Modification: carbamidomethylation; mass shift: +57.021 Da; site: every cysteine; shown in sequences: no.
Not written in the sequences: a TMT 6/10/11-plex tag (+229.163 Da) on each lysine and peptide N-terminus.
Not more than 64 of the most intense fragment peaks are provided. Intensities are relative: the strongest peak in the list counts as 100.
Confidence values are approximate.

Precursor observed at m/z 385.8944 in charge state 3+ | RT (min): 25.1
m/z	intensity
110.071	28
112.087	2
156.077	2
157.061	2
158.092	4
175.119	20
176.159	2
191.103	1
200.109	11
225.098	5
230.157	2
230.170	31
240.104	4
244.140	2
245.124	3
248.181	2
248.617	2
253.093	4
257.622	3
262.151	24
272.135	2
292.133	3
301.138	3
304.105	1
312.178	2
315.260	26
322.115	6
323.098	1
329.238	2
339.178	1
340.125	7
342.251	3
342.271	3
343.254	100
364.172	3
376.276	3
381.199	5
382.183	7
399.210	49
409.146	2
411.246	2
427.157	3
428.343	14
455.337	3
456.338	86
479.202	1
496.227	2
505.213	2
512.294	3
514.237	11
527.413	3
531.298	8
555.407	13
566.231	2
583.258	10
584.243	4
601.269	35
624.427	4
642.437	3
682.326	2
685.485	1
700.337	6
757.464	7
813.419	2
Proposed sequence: LLVSDHSR 0.99
Chemical formula: C47[13C]4H87N14[15N]O15 | Share of listed intensity explained: 90% | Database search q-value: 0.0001 | Observed mass: 1154.661 Da | Order taken from the database: none
Peak identities: y1 175.119, y2 262.151, y3 399.210, y3 2+ 200.109, y4 514.237, y4 2+ 257.622, y5 601.269, y5 2+ 301.138, y6 700.337, y7 813.419, b1 343.254, b2 456.338, b3 555.407, b4 642.437, b5 757.464, y1-NH3 158.092, y2-H2O 244.140, y2-NH3 245.124, y3-H2O 381.199, y3-NH3 382.183, y3-H2O 2+ 191.103, y4-H2O 496.227, y4-H2O 2+ 248.617, y5-H2O 583.258, y5-NH3 584.243, y5-H2O 2+ 292.133, y6-H2O 682.326, b4-H2O 624.427, a1 315.260, a2 428.343, a3 527.413, int(HS) 225.098, int(DH) 253.093, int(SDH-H2O) 322.115, int(SDH) 340.125, int(SDHS) 427.157, immonium H 110.071, immonium R-NH3 112.087, tag ion 230.170

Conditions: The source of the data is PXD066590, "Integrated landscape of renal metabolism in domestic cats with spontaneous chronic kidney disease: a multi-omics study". Taxon: Felis catus. Sample conditions: material: kidney medulla. The protease here was trypsin. Data were collected on Orbitrap Fusion Lumos.